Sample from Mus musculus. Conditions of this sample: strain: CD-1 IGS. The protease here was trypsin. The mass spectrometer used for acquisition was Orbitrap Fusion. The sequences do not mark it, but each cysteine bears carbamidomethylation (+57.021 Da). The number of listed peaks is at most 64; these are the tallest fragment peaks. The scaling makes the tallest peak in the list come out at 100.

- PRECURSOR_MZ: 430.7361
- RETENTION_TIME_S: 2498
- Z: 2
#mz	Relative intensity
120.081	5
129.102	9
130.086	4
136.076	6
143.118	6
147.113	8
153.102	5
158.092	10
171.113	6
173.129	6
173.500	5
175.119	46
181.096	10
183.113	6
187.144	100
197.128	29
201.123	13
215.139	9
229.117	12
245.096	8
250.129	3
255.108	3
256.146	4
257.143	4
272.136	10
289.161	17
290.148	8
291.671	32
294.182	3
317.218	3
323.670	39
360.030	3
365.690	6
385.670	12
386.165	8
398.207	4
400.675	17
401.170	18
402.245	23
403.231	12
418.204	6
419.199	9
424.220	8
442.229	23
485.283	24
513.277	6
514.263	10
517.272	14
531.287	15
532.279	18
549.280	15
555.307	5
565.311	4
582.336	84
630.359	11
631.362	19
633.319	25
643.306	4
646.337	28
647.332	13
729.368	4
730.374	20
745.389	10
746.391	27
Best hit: TLPM[Oxidation]INR
Posterior probability: 0.98
Alternatives: none in contention
Elemental formula: C36H65N11O11S
Theoretical neutral mass: 859.4586 Da
Share of listed intensity explained: 50%
Backbone bonds with an ion: 5 of 6
Source protein: Acyl-CoA dehydrogenase family member 11 (Acad11, Q80XL6)
Location: 265-271
Precursor neutral mass: 859.458 Da
Order taken from the database: T1-L2
Fragment matches: 158.092 is y1-NH3 | 175.119 is y1 | 187.144 is a2 | 197.128 is b2-H2O | 215.139 is b2 | 272.136 is y2-NH3 | 289.161 is y2 | 291.671 is y5-CH4SO++ | 294.182 is b3-H2O | 323.670 is y5++ | 402.245 is y3 | 485.283 is y4-CH4SO | 549.280 is y4 | 582.336 is y5-CH4SO | 646.337 is y5